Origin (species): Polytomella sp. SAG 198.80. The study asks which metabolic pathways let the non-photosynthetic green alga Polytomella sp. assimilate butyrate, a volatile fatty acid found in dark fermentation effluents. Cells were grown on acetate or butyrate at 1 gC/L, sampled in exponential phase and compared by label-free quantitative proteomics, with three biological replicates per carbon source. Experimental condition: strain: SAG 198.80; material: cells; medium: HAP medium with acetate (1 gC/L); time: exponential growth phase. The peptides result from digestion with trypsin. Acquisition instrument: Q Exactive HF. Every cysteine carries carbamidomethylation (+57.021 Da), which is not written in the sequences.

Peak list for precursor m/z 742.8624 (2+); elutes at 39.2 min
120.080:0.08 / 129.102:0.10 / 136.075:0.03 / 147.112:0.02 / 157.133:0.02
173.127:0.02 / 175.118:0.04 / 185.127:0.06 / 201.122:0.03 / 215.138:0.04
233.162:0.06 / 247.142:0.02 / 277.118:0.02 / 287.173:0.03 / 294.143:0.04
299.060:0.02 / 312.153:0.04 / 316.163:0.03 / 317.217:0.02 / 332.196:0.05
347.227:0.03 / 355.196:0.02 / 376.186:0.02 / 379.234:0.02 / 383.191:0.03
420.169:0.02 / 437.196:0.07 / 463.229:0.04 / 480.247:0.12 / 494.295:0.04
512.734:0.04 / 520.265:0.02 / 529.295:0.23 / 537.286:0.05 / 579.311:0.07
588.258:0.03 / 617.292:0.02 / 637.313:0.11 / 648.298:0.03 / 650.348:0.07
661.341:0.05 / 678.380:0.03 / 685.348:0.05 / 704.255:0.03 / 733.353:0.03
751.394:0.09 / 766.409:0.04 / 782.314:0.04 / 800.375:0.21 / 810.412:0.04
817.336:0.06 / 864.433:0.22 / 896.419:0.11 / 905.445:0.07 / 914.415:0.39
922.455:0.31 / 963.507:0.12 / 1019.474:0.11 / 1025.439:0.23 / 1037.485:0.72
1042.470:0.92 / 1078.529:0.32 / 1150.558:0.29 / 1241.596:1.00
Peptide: ELSIQNYTVMMR (confidence 99%)
Modified residues: none
Elemental formula: C63H105N17O20S2
Mass error: -4.1 ppm
Explained intensity: 30%
Order not fixed by the main ion series: E1-I4, T8-V9
Assigned peaks: 136.075 Imm-Y, 175.118 y1, 215.138 a2, 312.153 b3-H2O, 420.169 y3-NH3, 437.196 y3, 512.734 y8-H2O²⁺, 637.313 y5, 685.348 b6, 800.375 y6, 914.415 y7, 1025.439 y8-NH3, 1042.470 y8